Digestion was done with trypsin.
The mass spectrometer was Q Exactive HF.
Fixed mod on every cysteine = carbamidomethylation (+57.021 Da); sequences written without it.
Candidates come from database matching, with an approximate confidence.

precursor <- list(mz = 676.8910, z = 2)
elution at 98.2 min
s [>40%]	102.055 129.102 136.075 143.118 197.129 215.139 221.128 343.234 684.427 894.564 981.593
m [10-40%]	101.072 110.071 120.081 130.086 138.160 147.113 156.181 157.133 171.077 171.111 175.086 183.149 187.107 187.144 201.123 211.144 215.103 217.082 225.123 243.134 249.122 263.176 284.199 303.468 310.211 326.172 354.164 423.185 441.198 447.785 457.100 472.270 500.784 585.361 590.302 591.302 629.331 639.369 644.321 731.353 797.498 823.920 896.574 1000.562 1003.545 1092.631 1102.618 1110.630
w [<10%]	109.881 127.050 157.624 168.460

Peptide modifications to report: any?
No, none.

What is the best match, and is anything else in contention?
1. ELESPIVLEPVK: fairly high

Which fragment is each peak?
147.113 y1; 343.234 y3; 472.270 y4; 585.361 y5; 684.427 y6; 797.498 y7; 894.564 y8; 447.785 y8^2+; 981.593 y9; 1110.630 y10; 243.134 b2; 129.102 y1-H2O; 130.086 y1-NH3; 1092.631 y10-H2O; 225.123 b2-H2O; 354.164 b3-H2O; 441.198 b4-H2O; 102.055 a1; 215.139 a2; 183.149 internal PI-CO; 197.129 internal PV; 211.144 internal PI; 217.082 internal ES; 310.211 internal PIV; 326.172 internal EPV